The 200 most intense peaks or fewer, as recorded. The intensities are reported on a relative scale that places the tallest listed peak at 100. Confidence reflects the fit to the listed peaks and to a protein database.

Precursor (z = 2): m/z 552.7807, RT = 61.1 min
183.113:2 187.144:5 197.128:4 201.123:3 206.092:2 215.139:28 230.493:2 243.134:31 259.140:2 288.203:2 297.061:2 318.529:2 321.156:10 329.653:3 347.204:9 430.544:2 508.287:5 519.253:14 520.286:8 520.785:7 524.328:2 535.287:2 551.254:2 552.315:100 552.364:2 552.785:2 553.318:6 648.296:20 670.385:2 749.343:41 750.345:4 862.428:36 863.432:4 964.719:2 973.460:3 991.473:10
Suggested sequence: LEITEGDATR 99%
PTMs: none | Molecular formula: C45H77N13O19 | Calculated mass: 1103.5459 Da | Precursor error: +0.9 ppm | Share of listed intensity explained: 53% | Protein match: Metallo-beta-lactamase superfamily protein (CT0598, Q8KET4) | Residues: 167-176 | Taxon: Chlorobaculum tepidum | Precursor neutral mass: 1103.547 Da | Residues whose order the peaks leave open: G6-D7, A8-R10
Fragment assignments:
y7: 749.343
y8: 862.428
b2: 243.134
a2: 215.139
y6: 648.296
y5: 519.253
y9: 991.473
y3: 347.204
y8 13C: 863.432
y7 13C: 750.345
y9-H2O: 973.460
y2-NH3: 259.140
precursor^2: 552.785

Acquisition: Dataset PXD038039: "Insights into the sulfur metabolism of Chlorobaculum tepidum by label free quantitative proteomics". Taxonomy: Chlorobaculum tepidum TLS. The sample: material: whole cell lysate; time: 20 hours post incubation. Peptides were generated by digestion with trypsin. Method used for fragmentation: HCD.